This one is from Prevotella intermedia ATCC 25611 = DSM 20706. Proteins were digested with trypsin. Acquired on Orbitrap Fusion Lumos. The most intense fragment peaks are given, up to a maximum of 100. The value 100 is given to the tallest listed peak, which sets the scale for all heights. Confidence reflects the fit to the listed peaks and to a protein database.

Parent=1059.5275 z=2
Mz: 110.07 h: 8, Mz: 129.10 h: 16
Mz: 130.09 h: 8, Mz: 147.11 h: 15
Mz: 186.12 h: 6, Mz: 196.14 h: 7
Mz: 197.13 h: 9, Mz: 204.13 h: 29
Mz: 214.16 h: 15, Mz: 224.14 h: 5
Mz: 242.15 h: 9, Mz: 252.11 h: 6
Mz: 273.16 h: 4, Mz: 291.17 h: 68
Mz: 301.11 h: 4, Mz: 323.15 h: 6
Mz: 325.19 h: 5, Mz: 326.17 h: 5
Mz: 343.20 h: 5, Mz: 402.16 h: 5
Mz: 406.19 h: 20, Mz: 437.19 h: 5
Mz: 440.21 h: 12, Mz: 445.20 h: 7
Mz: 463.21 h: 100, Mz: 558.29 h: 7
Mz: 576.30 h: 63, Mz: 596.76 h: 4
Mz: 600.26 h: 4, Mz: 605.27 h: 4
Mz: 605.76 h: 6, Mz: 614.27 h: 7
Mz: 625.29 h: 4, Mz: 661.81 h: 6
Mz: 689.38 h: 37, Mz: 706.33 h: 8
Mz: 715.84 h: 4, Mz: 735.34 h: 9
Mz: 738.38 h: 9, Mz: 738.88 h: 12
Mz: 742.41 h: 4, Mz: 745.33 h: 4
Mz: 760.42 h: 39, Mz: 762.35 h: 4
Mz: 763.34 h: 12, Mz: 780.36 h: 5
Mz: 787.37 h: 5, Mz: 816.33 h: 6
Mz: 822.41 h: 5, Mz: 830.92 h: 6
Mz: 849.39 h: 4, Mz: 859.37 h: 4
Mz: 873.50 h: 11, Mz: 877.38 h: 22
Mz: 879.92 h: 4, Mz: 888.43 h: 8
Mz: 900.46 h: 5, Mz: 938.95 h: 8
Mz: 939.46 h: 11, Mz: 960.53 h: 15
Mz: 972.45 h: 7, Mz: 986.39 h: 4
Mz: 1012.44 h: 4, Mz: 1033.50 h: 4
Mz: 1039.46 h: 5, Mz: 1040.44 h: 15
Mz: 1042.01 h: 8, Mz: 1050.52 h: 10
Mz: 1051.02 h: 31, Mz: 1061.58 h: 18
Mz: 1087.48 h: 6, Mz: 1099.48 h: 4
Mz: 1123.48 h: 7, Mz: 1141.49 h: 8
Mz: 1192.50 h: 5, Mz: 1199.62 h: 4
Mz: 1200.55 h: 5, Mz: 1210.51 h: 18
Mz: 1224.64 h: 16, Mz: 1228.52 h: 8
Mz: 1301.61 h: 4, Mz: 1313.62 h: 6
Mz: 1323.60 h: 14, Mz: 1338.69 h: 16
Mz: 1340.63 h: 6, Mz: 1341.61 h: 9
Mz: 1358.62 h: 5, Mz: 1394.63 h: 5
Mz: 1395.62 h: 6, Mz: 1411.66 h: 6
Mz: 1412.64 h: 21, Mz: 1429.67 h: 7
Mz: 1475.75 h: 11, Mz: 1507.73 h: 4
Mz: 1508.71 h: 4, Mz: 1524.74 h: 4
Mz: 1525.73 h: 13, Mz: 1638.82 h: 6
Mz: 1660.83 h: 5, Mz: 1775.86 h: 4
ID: QLTDGQHNYTSIALLGDSGK (confidence 99%)
Modifications: none
Chemical formula: C90H144N26O33
Theoretical neutral mass: 2117.0389 Da
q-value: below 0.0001
Residues the ladder does not order: Q1-L2, G5-Q6
Peak annotations:
110.07 → imm. H
129.10 → y1-H2O
130.09 → y1-NH3
147.11 → y1
186.12 → y2-H2O
204.13 → y2
214.16 → a2
224.14 → b2-H2O
242.15 → b2
252.11 → int HN
273.16 → y3-H2O
291.17 → y3
301.11 → int DGQ
323.15 → int GQH
325.19 → b3-H2O
326.17 → b3-NH3
343.20 → b3
402.16 → int TDGQ
406.19 → y4
437.19 → int GQHN
440.21 → b4-H2O
445.20 → y5-H2O
463.21 → y5
558.29 → y6-H2O
576.30 → y6
614.27 → b11-H2O^2
625.29 → b6-H2O
689.38 → y7
706.33 → b13-H2O^2
738.38 → y14^2
738.88 → y14^2 isotope
742.41 → y8-H2O
760.42 → y8
762.35 → b7-H2O
763.34 → b7-NH3
780.36 → b7
822.41 → y16-NH3^2
830.92 → y16^2
873.50 → y9
877.38 → b8-NH3
879.92 → y17-NH3^2
888.43 → y17^2
938.95 → y18^2
939.46 → y18^2 isotope
960.53 → y10
1039.46 → b9-H2O
1040.44 → b9-NH3
1050.52 → precursor-H2O^2
1051.02 → precursor-NH3^2
1061.58 → y11
1141.49 → b10-NH3
1224.64 → y12
1228.52 → b11-NH3
1338.69 → y13
1340.63 → b12-H2O
1341.61 → b12-NH3
1358.62 → b12
1411.66 → b13-H2O
1412.64 → b13-NH3
1429.67 → b13
1475.75 → y14
1524.74 → b14-H2O
1525.73 → b14-NH3
1638.82 → b15-NH3
1660.83 → y16
1775.86 → y17